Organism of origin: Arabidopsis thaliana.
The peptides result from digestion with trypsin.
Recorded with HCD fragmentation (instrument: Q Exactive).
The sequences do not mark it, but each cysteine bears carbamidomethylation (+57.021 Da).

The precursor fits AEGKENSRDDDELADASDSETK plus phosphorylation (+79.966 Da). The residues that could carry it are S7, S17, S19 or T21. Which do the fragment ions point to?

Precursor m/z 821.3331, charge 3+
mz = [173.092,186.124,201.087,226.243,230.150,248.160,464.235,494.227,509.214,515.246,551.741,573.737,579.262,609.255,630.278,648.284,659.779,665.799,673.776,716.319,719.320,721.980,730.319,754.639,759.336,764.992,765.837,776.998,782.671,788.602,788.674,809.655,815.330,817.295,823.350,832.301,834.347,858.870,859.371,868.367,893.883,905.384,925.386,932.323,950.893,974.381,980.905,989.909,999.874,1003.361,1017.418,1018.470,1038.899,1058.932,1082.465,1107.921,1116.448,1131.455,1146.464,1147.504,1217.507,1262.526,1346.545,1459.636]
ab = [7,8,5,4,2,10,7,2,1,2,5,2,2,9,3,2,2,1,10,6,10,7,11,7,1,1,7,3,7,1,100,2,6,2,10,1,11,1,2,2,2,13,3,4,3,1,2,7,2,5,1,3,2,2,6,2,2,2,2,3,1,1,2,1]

The assignment to S17 agrees with y4 at 464.235, y5 at 579.262 and b18^2 at 999.874, while the assignment to S19 does not. Fits S17, not T21: y2 at 248.160, y4 at 464.235 and y5 at 579.262. Take b12^2 at 673.776, b13^2 at 730.319 and b15^2 at 823.350: this evidence fits S17 and not S7. So it is S17: AEGKENSRDDDELADAS(+79.97)DSETK.

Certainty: 0.99
Peak identities:
mz,ion
173.092,a2
186.124,internal-GK
201.087,b2
230.150,y2-H2O
248.160,y2
464.235,y4
494.227,b9^2
515.246,b5
551.741,b10^2
579.262,y5
609.255,b11^2
648.284,y6-H3PO4
673.776,b12^2
716.319,b7
719.320,y7-H3PO4
730.319,b13^2
754.639,y20^3
765.837,b14^2
788.674,precursor-H3PO4^3
815.330,precursor-H2O^3
817.295,y7
823.350,b15^2
834.347,y8-H3PO4
858.870,b16^2
859.371,b16^2 iso1
868.367,y16-H3PO4^2
905.384,y9-H3PO4
925.386,y17-H3PO4^2
932.323,y8
950.893,b18-H3PO4^2
974.381,y17^2
989.909,y18-H3PO4^2
999.874,b18^2
1003.361,y9
1018.470,y10-H3PO4
1038.899,y18^2
1058.932,b20-H3PO4^2
1082.465,y20-H3PO4^2
1107.921,b20^2
1116.448,y10
1131.455,y20^2
1147.504,y11-H3PO4
1217.507,b11
1346.545,b12
1459.636,b13